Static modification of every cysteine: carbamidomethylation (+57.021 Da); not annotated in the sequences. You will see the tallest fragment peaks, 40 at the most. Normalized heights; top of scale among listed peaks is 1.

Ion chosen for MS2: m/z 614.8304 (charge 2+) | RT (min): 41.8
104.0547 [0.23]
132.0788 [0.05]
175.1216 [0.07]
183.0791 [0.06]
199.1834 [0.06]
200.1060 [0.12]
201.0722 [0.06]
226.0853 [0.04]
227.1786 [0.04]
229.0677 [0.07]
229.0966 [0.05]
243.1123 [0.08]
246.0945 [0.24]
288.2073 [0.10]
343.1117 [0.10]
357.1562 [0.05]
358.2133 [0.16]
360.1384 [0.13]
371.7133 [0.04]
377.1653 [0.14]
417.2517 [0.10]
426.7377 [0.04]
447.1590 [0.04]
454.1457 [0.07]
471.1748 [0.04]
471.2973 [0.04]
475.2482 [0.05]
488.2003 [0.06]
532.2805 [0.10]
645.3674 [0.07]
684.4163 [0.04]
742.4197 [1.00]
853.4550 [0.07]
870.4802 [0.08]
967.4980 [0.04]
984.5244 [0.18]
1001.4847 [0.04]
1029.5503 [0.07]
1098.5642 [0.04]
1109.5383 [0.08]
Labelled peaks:
m/z 358.2133: y_3 +PNK
m/z 471.2973: y_4 +L
m/z 1029.5503: y_9
m/z 200.1060: b_2 +AQ
m/z 183.0791: b_2-NH3
Proposed peptides:
  AQAETAWLPNK (35%)
  anything else (65%)

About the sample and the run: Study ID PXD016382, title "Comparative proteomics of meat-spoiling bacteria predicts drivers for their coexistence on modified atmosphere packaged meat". Sample details: material: bacterial cells; medium: meat simulation medium; time: exponential growth phase. enzyme=trypsin. Acquisition: HCD on Q Exactive HF-X.